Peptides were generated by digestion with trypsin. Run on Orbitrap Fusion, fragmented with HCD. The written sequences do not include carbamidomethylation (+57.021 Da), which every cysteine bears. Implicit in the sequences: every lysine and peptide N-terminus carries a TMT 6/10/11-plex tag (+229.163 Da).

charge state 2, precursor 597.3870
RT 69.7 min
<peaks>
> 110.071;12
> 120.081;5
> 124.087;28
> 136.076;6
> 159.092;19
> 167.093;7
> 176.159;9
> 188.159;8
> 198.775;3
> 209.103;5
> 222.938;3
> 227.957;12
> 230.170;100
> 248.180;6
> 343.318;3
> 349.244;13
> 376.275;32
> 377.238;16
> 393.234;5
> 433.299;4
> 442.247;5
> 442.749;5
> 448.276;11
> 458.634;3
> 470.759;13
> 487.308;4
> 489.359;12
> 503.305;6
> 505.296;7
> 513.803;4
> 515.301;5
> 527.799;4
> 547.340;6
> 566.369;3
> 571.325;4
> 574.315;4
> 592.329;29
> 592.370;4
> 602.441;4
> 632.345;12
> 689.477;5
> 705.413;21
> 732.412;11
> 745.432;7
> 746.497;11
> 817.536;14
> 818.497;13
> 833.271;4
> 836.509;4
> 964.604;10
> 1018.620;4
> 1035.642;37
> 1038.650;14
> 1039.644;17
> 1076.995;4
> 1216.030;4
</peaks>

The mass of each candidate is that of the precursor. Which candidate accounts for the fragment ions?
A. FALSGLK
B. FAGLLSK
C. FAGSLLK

C
Matched b and y fragment ions: 8 for A, 8 for B and 12 for C.

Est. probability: 0.99
Interpreted peaks:
230.170,tag ion
376.275,y1
592.329,b4
705.413,b5
377.238,b1
817.536,y6
349.244,a1
818.497,b6
489.359,y2
448.276,b2
746.497,y5
505.296,b3
120.081,imm(F)
689.477,y4
602.441,y3
574.315,b4-H2O